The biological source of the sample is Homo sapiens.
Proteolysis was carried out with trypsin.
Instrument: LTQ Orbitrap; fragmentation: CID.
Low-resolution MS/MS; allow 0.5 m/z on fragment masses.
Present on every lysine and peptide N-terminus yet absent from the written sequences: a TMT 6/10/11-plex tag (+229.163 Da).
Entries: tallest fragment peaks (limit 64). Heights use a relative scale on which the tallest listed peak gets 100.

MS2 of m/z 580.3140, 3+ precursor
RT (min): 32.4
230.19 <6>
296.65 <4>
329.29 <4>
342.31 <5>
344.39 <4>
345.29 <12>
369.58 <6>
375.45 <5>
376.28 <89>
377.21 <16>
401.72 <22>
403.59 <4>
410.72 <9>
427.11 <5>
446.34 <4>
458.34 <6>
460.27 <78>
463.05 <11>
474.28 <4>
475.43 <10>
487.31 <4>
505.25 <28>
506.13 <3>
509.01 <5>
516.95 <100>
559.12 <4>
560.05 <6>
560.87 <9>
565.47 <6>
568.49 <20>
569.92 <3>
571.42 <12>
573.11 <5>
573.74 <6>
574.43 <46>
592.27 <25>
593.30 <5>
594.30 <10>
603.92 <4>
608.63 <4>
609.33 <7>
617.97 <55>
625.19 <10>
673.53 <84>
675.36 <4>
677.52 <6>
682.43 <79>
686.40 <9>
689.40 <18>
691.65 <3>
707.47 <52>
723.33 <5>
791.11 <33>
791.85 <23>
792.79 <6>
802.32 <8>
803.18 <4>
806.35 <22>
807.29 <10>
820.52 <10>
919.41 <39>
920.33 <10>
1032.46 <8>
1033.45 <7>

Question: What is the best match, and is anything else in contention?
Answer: QETSMILDSEK, probability 99%

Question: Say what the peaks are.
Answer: y_3++ 296.65 | y_1 376.28 | y_1 iso1 377.21 | y_5-H2O++ 401.72 | y_5++ 410.72 | b_6++ 460.27 | y_2 505.25 | y_2 iso1 506.13 | b_7++ 516.95 | y_3 592.27 | y_3 iso1 593.30 | b_9++ 617.97 | b_10-H2O++ 673.53 | b_4 675.36 | b_10++ 682.43 | y_4-H2O 689.40 | y_4 707.47 | b_5 806.35 | b_5 iso1 807.29 | y_5 820.52 | b_6 919.41 | b_6 iso1 920.33 | b_7 1032.46

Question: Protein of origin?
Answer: Transport and Golgi organization protein 1 homolog (MIA3, Q5JRA6), residues 780 to 790.